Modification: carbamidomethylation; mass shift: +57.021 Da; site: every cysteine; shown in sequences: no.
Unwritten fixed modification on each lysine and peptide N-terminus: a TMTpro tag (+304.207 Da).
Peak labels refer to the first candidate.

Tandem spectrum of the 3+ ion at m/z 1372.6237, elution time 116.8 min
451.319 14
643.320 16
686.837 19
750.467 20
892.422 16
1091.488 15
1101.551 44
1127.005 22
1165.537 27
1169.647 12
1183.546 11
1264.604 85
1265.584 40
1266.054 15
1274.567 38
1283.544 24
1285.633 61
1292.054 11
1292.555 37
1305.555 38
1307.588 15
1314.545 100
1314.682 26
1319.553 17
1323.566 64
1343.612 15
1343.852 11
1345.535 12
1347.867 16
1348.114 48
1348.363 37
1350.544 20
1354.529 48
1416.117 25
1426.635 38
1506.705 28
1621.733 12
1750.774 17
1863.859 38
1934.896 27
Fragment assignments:
ion	m/z
y1	451.319
y9++	643.320
y10++	686.837
y4	750.467
b5	892.422
y16++	1091.488
y7	1101.551
y17++	1127.005
b7	1165.537
y18++	1183.546
b8	1264.604
y9	1285.633
y22++	1426.635
b10	1506.705
b11	1621.733
b12	1750.774
b13	1863.859
b14	1934.896
Rank 1: EDDVECIVNQDELAM[Oxidation]NYQEQSPSPSS[Phospho]PTTK, 75% / EDDVECIVNQDELAM[Oxidation]NYQEQSPSPS[Phospho]SPTTK, 10%
The doubt is over which residue is modified.
Source protein: Sodium/hydrogen exchanger 9 (Slc9a9, Q8BZ00)
Location: 574-603
Neutral mass: 4114.849 Da

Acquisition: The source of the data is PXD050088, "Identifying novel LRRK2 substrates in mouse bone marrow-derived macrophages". In terms of species, the sample is from Mus musculus. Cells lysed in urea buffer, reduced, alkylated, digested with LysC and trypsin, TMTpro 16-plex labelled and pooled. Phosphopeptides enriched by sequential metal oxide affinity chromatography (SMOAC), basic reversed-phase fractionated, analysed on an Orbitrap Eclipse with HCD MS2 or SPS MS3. Recorded for this sample: material: bone marrow-derived macrophages. Digestion of the proteins employed trypsin. Instrument = Orbitrap Eclipse; fragmentation = CID.